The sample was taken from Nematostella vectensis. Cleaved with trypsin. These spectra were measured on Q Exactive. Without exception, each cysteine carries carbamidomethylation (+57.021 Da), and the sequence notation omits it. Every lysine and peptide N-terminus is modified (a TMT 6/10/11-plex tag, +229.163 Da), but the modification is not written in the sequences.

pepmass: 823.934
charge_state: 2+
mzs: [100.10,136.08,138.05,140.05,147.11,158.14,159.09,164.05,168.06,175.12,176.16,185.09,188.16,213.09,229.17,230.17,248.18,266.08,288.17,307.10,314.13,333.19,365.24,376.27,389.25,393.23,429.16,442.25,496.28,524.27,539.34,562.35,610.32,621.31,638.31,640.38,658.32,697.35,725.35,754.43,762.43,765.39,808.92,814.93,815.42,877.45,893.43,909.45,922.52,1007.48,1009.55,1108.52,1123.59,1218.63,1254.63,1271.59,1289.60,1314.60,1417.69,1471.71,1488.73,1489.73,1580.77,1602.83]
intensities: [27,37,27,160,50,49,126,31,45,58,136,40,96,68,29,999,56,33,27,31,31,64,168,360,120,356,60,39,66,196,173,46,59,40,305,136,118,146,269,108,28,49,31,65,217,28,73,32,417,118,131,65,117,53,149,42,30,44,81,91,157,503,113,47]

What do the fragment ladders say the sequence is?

With m/z 823.934 and charge 2+, the precursor has a neutral mass of 1645.853 Da.

y ladder, read from the C-terminal end, beginning with water plus a proton (19.018):
y1 376.27: +357.25 = K(+229.16)
y2 539.34: +163.07 = Y
y3 640.38: +101.04 = T
y4 754.43: +114.05 = N
y6 922.52: +168.09 = maybe A + P; order not shown
y7 1009.55: +87.03 = S
y8 1123.59: +114.04 = N
y9 1254.63: +131.04 = M
Going from the last y ion to the whole peptide (MH+): 392.23 = Y with the terminal +229.16

b-ion ladder, read starting at the N-terminus, from a single proton (1.007):
b1 393.23: +392.22 = Y with the terminal +229.16
b2 524.27: +131.04 = M
b3 638.31: +114.04 = N
b4 725.35: +87.04 = S
b6 893.43: +168.08 = maybe A + P; order not shown
b7 1007.48: +114.05 = N
b8 1108.52: +101.04 = T
b9 1271.59: +163.07 = Y
Beyond the last b ion, up to the whole peptide (MH+, less water): 357.26 = K(+229.16)

So far the sequence reads YMNS{168.08}NTYK, with masses in place of the unread parts.

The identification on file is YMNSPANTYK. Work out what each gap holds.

168.08: PA, 168.090 by calculation
Whole peptide: calculated 1645.854 Da, measured 1645.853.

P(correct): 99%
Marked peaks: imm(Y) (136.08) | internal SP (185.09) | cleaved tag (230.17) | a(1) (365.24) | y(1) (376.27) | b(1) (393.23) | a(2) (496.28) | b(2) (524.27) | y(2) (539.34) | a(3) (610.32) | b(3) (638.31) | y(3) (640.38) | a(4) (697.35) | b(4) (725.35) | y(4) (754.43) | precursor-H2O^2+ (814.93) | precursor-NH3^2+ (815.42) | b(6) (893.43) | y(6) (922.52) | b(7) (1007.48) | y(7) (1009.55) | b(8) (1108.52) | y(8) (1123.59) | y(9) (1254.63) | b(9) (1271.59)